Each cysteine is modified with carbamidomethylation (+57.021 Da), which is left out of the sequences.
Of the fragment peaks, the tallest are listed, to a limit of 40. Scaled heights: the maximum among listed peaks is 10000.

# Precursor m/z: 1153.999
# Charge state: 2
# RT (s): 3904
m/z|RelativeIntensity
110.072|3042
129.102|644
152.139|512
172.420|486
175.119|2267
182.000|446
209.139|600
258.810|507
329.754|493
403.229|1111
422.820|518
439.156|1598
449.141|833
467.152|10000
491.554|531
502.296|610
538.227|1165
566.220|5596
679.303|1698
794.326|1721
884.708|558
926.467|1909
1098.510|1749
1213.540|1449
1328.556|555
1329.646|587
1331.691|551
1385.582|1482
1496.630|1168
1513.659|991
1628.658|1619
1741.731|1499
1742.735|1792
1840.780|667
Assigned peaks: 175.119 y1 +R | 403.229 y3 +ID | 502.296 y4 +V | 926.467 y7 +NFY | 1098.510 y9 +GD | 1213.540 y10 +D | 1328.556 y11 +D | 1385.582 y12 +G | 1513.659 y13 +Q | 1628.658 y14 +D | 1741.731 y15 +I | 467.152 b4 | 566.220 b5 +V | 679.303 b6 +I | 794.326 b7 +D | 1496.630 y13-NH3 | 449.141 b4-H2O | 439.156 a4 | 110.072 H immonium | 1742.735 y15 isotope
Rank 1: (fo)-DGEHVIDQGDDGDNFYVIDR (fairly high)
PTMs: formylation on the N-terminus; Calculated monoisotopic mass: 2305.9723 Da; Matched intensity: 84%; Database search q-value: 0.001; Protein match: cAMP-dependent protein kinase type II-beta regulatory subunit (PRKAR2B, P31323); Taxon: Homo sapiens; Observed mass: 2305.983 Da; Order not fixed by the main ion series: D1-H4, G12-D13, N14-Y16, I18-D19

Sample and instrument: Sample from Homo sapiens. Sample details: strain: VCaP; material: prostate cancer cell line. Digestion was done with trypsin. Which instrument and fragmentation? Q Exactive Plus and HCD.